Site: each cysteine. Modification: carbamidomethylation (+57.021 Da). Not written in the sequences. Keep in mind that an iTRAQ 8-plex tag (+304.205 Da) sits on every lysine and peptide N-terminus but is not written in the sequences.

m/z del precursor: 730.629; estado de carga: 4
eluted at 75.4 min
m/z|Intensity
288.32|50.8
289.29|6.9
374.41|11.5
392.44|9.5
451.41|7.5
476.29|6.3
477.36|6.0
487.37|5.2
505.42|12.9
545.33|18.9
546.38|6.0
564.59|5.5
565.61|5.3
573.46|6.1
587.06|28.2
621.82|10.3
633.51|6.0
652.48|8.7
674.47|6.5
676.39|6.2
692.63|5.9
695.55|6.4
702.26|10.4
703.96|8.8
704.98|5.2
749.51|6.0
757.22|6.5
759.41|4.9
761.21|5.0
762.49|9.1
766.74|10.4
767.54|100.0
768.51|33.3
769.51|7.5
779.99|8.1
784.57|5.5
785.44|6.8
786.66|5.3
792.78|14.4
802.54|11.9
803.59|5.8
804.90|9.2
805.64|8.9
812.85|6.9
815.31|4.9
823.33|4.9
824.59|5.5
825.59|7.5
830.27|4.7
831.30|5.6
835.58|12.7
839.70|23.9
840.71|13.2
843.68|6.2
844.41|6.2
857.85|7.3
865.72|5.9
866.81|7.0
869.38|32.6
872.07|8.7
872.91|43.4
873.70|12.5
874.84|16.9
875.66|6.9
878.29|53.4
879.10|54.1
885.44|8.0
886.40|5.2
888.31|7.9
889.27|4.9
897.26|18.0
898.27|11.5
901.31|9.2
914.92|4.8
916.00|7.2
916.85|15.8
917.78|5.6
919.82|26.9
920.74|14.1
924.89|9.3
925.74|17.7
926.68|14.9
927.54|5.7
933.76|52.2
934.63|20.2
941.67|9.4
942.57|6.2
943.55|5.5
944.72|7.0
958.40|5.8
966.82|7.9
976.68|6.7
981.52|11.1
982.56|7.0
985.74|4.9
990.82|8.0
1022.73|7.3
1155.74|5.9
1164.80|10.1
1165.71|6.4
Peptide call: SIFDGFRDFQTETIRQEQELR
Confidence: 99%
Modifications: only the fixed ones | Matched intensity: 38% | Bond coverage: 14 of 20 | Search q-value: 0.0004 | Observed mass: 2918.487 Da | Residues the ladder does not order: F6-R7, F9-Q10, T11-E12, T13-I14, Q18-E19, L20-R21
Marked peaks: {"288.32": "y2", "545.33": "y4", "674.47": "y5", "802.54": "y6", "587.06": "y9++", "702.26": "y11++", "839.70": "y13++", "897.26": "y14++", "392.44": "b1", "505.42": "b2", "652.48": "b3", "767.54": "b4", "824.59": "b5", "621.82": "b8++", "874.84": "b12++", "981.52": "b14++", "792.78": "b17+++", "878.29": "b19+++", "785.44": "y6-NH3", "1155.74": "y9-NH3", "487.37": "b2-H2O", "546.38": "y4 isotope", "768.51": "b4 isotope", "803.59": "y6 isotope"}

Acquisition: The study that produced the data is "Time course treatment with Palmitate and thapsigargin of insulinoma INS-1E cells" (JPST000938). The sample analysed here came from Rattus rattus. Experimental condition: material: INS-1E insulinoma cells; strain: INS-1E. Cleavage enzyme: trypsin. Recorded with CID fragmentation (instrument: LTQ Orbitrap Velos). Fragments were measured at unit resolution, so match them within 0.5 m/z.